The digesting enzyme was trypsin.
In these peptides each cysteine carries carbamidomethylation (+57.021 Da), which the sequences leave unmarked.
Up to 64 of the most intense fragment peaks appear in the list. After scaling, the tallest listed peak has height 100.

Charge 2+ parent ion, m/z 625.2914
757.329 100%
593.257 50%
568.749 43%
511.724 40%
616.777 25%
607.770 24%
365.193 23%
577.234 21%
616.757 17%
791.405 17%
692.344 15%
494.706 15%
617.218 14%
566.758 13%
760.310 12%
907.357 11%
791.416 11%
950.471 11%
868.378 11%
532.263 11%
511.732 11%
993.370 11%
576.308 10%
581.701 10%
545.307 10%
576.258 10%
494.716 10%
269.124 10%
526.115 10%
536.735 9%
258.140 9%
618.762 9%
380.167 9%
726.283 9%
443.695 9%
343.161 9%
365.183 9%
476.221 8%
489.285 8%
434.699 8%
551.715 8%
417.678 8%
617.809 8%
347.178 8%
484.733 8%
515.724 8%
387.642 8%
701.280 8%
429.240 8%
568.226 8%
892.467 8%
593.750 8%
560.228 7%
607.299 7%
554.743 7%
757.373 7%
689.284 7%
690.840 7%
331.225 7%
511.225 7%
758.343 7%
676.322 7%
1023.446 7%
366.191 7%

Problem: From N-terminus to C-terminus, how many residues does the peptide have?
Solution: Its length is 9 residues.

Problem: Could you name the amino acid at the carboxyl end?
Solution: It is arginine (R).

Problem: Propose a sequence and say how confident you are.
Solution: INHQPY(+79.97)LER - 0.98

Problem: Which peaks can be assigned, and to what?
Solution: 347.178 -> b(3)-H2O; 365.193 -> b(3); 380.167 -> int. NHQ; 476.221 -> b(4)-NH3; 511.724 -> y(7)++; 560.228 -> y(8)-NH3++; 568.749 -> y(8)++; 576.308 -> precursor-H3PO4++; 616.777 -> precursor-NH3++; 757.329 -> y(5)

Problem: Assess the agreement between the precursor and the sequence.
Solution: Against the calculated m/z of 625.2899, the error is +2.4 ppm.

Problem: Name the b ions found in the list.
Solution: b3.

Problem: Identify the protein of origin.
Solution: Probable ATP-dependent RNA helicase DDX17 (DDX17, Q92841), residues 233 to 241.